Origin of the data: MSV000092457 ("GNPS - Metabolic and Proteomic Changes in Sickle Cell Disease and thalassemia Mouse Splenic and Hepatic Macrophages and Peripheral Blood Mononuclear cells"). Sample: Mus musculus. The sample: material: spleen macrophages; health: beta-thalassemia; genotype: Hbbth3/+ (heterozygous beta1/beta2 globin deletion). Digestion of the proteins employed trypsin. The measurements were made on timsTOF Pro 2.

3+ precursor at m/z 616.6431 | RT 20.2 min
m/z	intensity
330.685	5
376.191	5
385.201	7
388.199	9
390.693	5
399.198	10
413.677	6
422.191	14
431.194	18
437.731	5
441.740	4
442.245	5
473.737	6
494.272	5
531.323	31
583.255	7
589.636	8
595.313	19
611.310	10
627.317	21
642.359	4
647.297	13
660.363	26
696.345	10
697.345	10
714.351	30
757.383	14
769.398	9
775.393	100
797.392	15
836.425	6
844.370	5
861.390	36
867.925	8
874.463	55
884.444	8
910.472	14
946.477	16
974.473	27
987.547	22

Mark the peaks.
y4 at 531.323, y5 +E at 660.363, y5++ at 330.685, y6 +D at 775.393, y6++ at 388.199, y7 +V at 874.463, y7++ at 437.731, y8 +L at 987.547, y8++ at 494.272, y10++ +SM[Oxidation] at 611.310, y14++ at 867.925, b5 at 627.317, b6 +S at 714.351, b7 +M[Oxidation] at 861.390, b7++ at 431.194, b8 +L at 974.473, y5-H2O at 642.359, y6-H2O at 757.383, b6-H2O at 696.345, b7-CH4SO at 797.392, b7-NH3 at 844.370, b7-H2O++ at 422.191, b8-CH4SO at 910.472, a8 at 946.477, p-CH4SO+++ at 595.313

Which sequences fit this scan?
LNRQDSM[Oxidation]LVDELRDK - confident, 99%

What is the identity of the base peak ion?
The annotation at m/z 775.393 is y6, which stands for the last 6 residues (DELRDK), charge 1+.

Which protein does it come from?
Eosinophil peroxidase (Epx, P49290), residues 530 to 544.

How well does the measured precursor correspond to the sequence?
Taking 616.6475 as the calculated m/z, the error equals -7.2 ppm.